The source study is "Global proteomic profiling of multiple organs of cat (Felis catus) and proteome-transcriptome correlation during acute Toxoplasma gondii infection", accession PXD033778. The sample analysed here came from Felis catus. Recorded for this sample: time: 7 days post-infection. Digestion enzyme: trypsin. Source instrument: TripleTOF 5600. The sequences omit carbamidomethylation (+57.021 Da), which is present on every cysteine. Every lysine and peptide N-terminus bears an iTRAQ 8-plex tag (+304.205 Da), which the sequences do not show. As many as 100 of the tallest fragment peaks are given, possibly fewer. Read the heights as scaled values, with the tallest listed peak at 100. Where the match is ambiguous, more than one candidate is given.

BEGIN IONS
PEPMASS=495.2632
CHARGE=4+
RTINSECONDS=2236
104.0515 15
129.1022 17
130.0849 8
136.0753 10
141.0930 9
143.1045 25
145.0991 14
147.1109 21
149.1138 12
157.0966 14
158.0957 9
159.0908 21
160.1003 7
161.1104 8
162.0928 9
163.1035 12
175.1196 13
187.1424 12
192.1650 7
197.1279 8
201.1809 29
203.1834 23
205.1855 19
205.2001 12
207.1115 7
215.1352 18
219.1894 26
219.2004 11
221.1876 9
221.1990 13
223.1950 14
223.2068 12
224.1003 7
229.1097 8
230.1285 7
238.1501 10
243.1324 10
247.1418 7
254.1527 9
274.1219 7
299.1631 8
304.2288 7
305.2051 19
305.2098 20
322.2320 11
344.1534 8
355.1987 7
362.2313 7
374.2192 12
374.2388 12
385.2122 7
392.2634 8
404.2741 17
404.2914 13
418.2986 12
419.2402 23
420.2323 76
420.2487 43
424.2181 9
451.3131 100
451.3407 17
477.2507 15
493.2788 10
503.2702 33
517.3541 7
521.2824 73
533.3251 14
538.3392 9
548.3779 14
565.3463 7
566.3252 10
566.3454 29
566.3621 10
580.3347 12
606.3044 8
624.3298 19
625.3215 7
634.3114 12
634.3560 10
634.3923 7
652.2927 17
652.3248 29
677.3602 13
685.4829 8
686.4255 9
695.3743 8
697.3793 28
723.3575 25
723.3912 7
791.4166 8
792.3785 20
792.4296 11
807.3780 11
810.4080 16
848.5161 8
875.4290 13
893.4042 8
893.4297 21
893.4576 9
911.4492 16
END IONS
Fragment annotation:
- y1, 451.3131
- y2, 566.3454
- y3, 697.3793
- b1, 420.2323
- b2, 521.2824
- b3, 652.3248
- b4, 723.3575
- b5, 810.4080
- b6, 911.4492
- b2-18, 503.2702
- b3-18, 634.3114
- b5-18, 792.3785
- b6-18, 893.4297
- a2, 493.2788
- a3, 624.3298
- M immonium, 104.0515
- whole tag, 305.2098
Leading candidate: DTMASTITGVMDK
Confidence: high, 99%
Other contenders: none close
Mods: only the fixed ones
Monoisotopic mass: 1977.0372 Da
Explained intensity: 35%
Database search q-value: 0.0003
From protein: Perilipin (PLIN2, A0ABI7YFT5)
Residues: 128-140
Order not shown by the fragments: I7-V10